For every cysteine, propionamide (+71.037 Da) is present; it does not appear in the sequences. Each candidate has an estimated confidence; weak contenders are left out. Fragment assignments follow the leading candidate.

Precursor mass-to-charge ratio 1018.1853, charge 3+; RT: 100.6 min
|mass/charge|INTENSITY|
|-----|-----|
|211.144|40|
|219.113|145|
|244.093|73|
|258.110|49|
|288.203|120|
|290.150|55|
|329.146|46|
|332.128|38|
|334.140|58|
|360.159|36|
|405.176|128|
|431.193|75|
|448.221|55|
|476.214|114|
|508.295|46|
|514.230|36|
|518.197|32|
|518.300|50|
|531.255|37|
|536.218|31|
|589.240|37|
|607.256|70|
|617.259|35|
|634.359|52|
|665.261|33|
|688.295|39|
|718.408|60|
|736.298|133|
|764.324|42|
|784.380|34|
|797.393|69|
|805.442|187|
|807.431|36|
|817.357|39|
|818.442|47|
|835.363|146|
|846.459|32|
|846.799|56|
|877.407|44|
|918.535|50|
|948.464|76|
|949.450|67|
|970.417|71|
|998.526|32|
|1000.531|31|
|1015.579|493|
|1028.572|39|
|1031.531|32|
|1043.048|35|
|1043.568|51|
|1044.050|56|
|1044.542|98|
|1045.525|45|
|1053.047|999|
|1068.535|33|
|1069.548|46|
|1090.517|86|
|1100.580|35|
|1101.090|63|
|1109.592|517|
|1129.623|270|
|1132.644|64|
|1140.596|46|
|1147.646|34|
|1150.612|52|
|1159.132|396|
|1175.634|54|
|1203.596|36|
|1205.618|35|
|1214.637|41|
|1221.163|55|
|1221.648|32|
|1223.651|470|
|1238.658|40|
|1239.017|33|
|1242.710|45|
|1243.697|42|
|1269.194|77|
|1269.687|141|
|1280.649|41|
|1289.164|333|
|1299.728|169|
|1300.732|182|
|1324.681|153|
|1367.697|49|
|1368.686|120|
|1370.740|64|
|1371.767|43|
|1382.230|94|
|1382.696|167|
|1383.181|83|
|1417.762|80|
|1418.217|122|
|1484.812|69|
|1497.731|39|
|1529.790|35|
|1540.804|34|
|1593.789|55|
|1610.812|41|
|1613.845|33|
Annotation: no assignments
Top hit: not identified
Precursor neutral mass: 3051.534 Da

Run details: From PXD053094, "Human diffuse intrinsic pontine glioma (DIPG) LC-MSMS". This one is from Homo sapiens. Experimental condition: material: anti-Flag immunoprecipitate from whole-cell lysate; extract: Flag affinity pull-down, SDS-PAGE gel bands. Enzyme: trypsin. How were the spectra acquired? On Q Exactive HF, using HCD.